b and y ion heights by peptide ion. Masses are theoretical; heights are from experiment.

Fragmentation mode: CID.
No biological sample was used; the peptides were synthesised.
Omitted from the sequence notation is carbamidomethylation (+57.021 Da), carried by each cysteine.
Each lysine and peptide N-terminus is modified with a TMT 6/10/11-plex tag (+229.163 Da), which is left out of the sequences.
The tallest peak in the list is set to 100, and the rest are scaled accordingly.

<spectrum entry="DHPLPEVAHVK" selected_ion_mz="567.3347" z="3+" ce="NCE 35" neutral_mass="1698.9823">
<mz_array>241.632 306.705 342.224 345.197 346.700 376.276 391.758 395.226 456.279 459.748 475.344 482.256 504.806 509.282 579.309 612.403 613.330 662.864 678.404 683.440 692.393 782.509 918.488 1008.604 1017.557 1088.594</mz_array>
<intensity_array>1 34 9 12 7 57 15 2 2 15 48 24 100 22 2 42 59 37 16 20 73 4 5 7 4 11</intensity_array>
<ion>"b2 2+" "y3 2+" "y4 2+" "b1" "b4 2+" "y1" "y5 2+" "b5 2+" "y6 2+" "b6 2+" "y2" "b2" "y7 2+" "b7 2+" "b3" "y3" "b9 2+" "b10 2+" "y10 2+" "y4" "b4" "y5" "b6" "y7" "b7" "b8"</ion>
</spectrum>

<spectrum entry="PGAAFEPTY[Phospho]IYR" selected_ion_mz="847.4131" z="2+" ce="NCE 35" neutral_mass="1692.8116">
<mz_array>338.182 384.244 451.266 455.282 526.319 673.387 694.296 795.344 802.430 892.396 899.482 1000.530 1021.439 1168.507 1239.545 1243.560 1310.582 1356.644 1367.603 1519.707</mz_array>
<intensity_array>4 13 3 29 30 34 3 3 100 88 2 5 8 29 28 7 7 10 9 18</intensity_array>
<ion>"y2" "b2" "y3" "b3" "b4" "b5" "y4" "y5" "b6" "y6" "b7" "b8" "y7" "y8" "y9" "b9" "y10" "b10" "y11" "b11"</ion>
</spectrum>

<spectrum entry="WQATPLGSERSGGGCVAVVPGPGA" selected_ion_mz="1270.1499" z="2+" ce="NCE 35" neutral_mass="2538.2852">
<mz_array>398.203 416.250 497.272 544.308 596.340 615.345 716.393 778.878 887.431 912.457 926.476 936.965 972.483 983.498 998.499 1022.018 1040.519 1062.529 1070.583 1071.552 1097.541 1120.078 1148.589 1184.573 1197.115 1199.626 1225.626 1340.674 1355.727 1469.717 1499.780 1556.749 1613.770 1726.854 1823.907 1872.922 1924.955 1943.959 1995.992</mz_array>
<intensity_array>10 2 6 4 1 6 8 1 3 1 3 8 25 2 1 76 3 9 5 100 2 2 11 3 3 6 8 3 2 1 1 1 3 2 10 2 3 2 2</intensity_array>
<ion>"y5" "b1" "y6" "b2" "y7" "b3" "b4" "y17 2+" "b15 2+" "y20 2+" "y10" "b16 2+" "b17 2+" "y11" "y22 2+" "b18 2+" "y12" "y23 2+" "b8" "b19 2+" "y13" "b20 2+" "b21 2+" "y14" "b22 2+" "b9" "b23 2+" "y15" "b10" "y16" "b12" "y17" "y18" "y19" "y20" "b16" "y21" "b17" "y22"</ion>
</spectrum>

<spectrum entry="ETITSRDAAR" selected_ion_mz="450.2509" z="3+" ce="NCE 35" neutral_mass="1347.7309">
<mz_array>175.119 246.156 294.664 317.193 338.180 359.213 388.704 432.220 445.246 459.266 460.260 495.770 516.780 552.298 573.345 587.817 588.321 674.392 675.353 761.424</mz_array>
<intensity_array>21 3 6 48 8 16 3 72 2 11 31 36 100 28 59 65 32 10 2 3</intensity_array>
<ion>"y1" "y2" "y5 2+" "y3" "y6 2+" "b1" "y7 2+" "y4" "y8 2+" "b6 2+" "b2" "y9 2+" "b7 2+" "b8 2+" "b3" "b9 2+" "y5" "b4" "y6" "b5"</ion>
</spectrum>

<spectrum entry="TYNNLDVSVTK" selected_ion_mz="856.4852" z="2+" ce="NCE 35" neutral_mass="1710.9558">
<mz_array>331.218 376.276 477.323 494.281 495.805 576.392 608.324 609.848 663.424 722.367 762.492 835.451 877.519 950.478 990.603 1049.547 1104.646 1136.578 1218.689 1235.647 1336.695 1381.752</mz_array>
<intensity_array>8 17 30 9 1 13 13 3 42 19 89 21 24 100 13 24 10 13 18 11 9 14</intensity_array>
<ion>"b1" "y1" "y2" "b2" "y7 2+" "y3" "b3" "y9 2+" "y4" "b4" "y5" "b5" "y6" "b6" "y7" "b7" "y8" "b8" "y9" "b9" "b10" "y10"</ion>
</spectrum>

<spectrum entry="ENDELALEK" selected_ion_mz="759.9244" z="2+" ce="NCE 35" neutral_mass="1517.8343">
<mz_array>359.213 376.276 473.256 505.318 588.283 618.402 689.440 717.325 802.524 830.409 901.446 931.566 1014.531 1046.593 1143.573 1160.636</mz_array>
<intensity_array>8 33 8 18 100 22 30 27 28 19 26 73 18 6 34 18</intensity_array>
<ion>"b1" "y1" "b2" "y2" "b3" "y3" "y4" "b4" "y5" "b5" "b6" "y6" "b7" "y7" "b8" "y8"</ion>
</spectrum>

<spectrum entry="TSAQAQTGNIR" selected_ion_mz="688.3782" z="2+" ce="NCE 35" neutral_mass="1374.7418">
<mz_array>288.203 331.218 380.209 402.246 418.250 459.267 479.757 489.287 523.273 560.315 617.346 759.411 816.441 887.469 917.489 958.506 974.510 1045.538 1088.553 1201.637</mz_array>
<intensity_array>5 35 1 4 35 36 3 43 6 33 92 47 69 45 28 41 13 100 49 46</intensity_array>
<ion>"y2" "b1" "y7 2+" "y3" "b2" "y4" "y9 2+" "b3" "y10 2+" "y5" "b4" "y7" "b6" "y8" "b7" "y9" "b8" "y10" "b9" "b10"</ion>
</spectrum>

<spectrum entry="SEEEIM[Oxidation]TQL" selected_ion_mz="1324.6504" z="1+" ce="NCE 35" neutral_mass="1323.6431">
<mz_array>446.245 575.287 704.330 817.414 964.449 1008.455 1065.497 1193.556</mz_array>
<intensity_array>9 23 72 100 51 1 44 94</intensity_array>
<ion>"b2" "b3" "b4" "b5" "b6" "y8" "b7" "b8"</ion>
</spectrum>

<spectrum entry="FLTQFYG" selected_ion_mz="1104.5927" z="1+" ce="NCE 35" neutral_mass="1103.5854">
<mz_array>377.239 490.323 591.370 719.429 866.497 1029.561</mz_array>
<intensity_array>15 22 23 60 94 100</intensity_array>
<ion>"b1" "b2" "b3" "b4" "b5" "b6"</ion>
</spectrum>

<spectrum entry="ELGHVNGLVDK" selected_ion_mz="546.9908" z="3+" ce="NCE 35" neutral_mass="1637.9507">
<mz_array>333.692 359.213 376.276 383.226 437.763 440.248 468.759 487.298 491.303 525.301 529.318 574.835 590.371 632.348 640.880 666.377 703.455 760.477 765.446 874.520 973.588</mz_array>
<intensity_array>46 2 29 28 1 48 76 5 70 100 9 51 81 27 2 23 9 16 8 18 2</intensity_array>
<ion>"b4 2+" "b1" "y1" "b5 2+" "y6 2+" "b6 2+" "b7 2+" "y7 2+" "y2" "b8 2+" "b3" "b9 2+" "y3" "b10 2+" "y10 2+" "b4" "y4" "y5" "b5" "y6" "y7"</ion>
</spectrum>

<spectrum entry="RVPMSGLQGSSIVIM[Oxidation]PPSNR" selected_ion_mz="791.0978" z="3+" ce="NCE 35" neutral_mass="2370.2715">
<mz_array>285.653 359.171 376.194 386.271 415.713 429.247 473.247 485.789 549.818 565.305 570.299 578.329 582.393 608.821 621.845 637.332 665.361 701.361 713.433 717.335 721.903 757.903 771.437 800.465 827.979 830.419 857.486 895.450 901.497 929.487 943.977 950.023 970.571 998.550 1042.066 1042.571 1098.629 1129.603 1155.651 1216.635 1273.657 1541.867</mz_array>
<intensity_array>3 5 100 5 3 3 10 5 13 3 59 10 3 5 13 8 49 5 31 23 64 21 87 5 49 26 5 5 54 23 3 3 8 5 3 13 10 5 3 3 5 3</intensity_array>
<ion>"y5 2+" "y6 2+" "y3" "b1" "y7 2+" "b6 2+" "y4" "b7 2+" "b8 2+" "y10 2+" "y5" "b9 2+" "b3" "y11 2+" "b10 2+" "y12 2+" "b11 2+" "y13 2+" "b4" "y6" "b12 2+" "y14 2+" "b13 2+" "b5" "b14 2+" "y7" "b6" "y17 2+" "b15 2+" "y8" "y18 2+" "b16 2+" "b7" "b17 2+" "b18 2+" "y9" "b8" "y10" "b9" "y11" "y12" "b13"</ion>
</spectrum>

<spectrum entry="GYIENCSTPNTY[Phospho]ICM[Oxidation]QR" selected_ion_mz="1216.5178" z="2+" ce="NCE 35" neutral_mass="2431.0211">
<mz_array>450.255 563.339 610.244 692.382 723.328 806.425 870.831 966.455 991.894 1053.487 1067.405 1073.426 1154.535 1181.448 1251.588 1278.501 1365.631 1379.548 1466.678 1626.611 1709.708 1740.654 1822.792 1869.697 1982.823</mz_array>
<intensity_array>13 16 5 28 5 24 1 36 1 25 8 1 100 12 2 74 11 14 15 3 4 12 9 4 5</intensity_array>
<ion>"b2" "b3" "y4" "b4" "y5" "b5" "y13 2+" "b6" "y15 2+" "b7" "y7" "y16 2+" "b8" "y8" "b9" "y9" "b10" "y10" "b11" "y12" "b12" "y13" "b13" "y14" "b14"</ion>
</spectrum>